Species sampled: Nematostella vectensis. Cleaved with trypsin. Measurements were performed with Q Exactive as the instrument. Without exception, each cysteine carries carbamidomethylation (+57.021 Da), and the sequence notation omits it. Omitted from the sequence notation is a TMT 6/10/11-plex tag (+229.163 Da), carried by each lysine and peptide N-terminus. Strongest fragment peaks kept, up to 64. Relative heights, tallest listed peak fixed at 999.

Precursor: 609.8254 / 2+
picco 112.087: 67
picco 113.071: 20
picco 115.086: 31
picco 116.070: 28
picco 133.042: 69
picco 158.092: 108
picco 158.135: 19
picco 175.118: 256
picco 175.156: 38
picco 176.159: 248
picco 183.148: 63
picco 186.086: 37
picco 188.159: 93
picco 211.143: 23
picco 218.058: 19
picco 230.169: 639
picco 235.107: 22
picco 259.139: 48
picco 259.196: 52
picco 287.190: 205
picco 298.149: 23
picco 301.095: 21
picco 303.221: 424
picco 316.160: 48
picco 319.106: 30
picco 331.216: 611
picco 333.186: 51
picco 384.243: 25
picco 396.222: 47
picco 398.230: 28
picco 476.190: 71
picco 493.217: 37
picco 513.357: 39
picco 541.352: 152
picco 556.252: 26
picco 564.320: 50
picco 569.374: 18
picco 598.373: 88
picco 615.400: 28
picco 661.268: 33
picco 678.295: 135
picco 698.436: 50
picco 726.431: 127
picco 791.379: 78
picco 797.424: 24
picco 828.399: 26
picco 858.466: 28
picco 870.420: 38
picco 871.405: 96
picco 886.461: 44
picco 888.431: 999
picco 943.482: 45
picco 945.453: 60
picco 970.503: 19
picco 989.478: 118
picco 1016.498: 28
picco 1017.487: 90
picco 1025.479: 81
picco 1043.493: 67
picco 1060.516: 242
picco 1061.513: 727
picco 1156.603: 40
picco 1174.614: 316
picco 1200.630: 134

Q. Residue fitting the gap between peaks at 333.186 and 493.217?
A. Gap 160.031: cysteine (C) with carbamidomethylation, residue mass 160.031.

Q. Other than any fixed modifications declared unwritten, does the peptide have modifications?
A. None.

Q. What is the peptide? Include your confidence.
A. TPLGQCGTR, confident, 99%

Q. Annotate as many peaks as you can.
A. 888.431 y8 | 230.169 cleaved tag | 331.216 b1 | 303.221 a1 | 175.118 y1 | 541.352 b3 | 678.295 y6 | 726.431 b5 | 158.092 y1-NH3 | 871.405 y8-NH3 | 598.373 b4 | 791.379 y7 | 476.190 y4-NH3 | 133.042 C(cam) immonium | 112.087 R-NH3 immonium | 183.148 internal-PL-CO | 333.186 y3 | 698.436 a5 | 316.160 y3-NH3 | 259.139 y2-NH3 | 396.222 internal-PLGQ | 943.482 b7 | 886.461 b6 | 513.357 a3 | 870.420 y8-H2O | 186.086 internal-GQ | 493.217 y4 | 661.268 y6-NH3 | 319.106 internal-CGT | 858.466 a6 | 556.252 internal-PLGQC | 211.143 internal-PL | 301.095 internal-CGT-H2O | 218.058 internal-CG

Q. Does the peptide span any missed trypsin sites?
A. None were missed.

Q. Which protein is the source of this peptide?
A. ZP domain-containing protein (NEMVEDRAFT_v1g204836, A7S0C9), residues 42 to 50.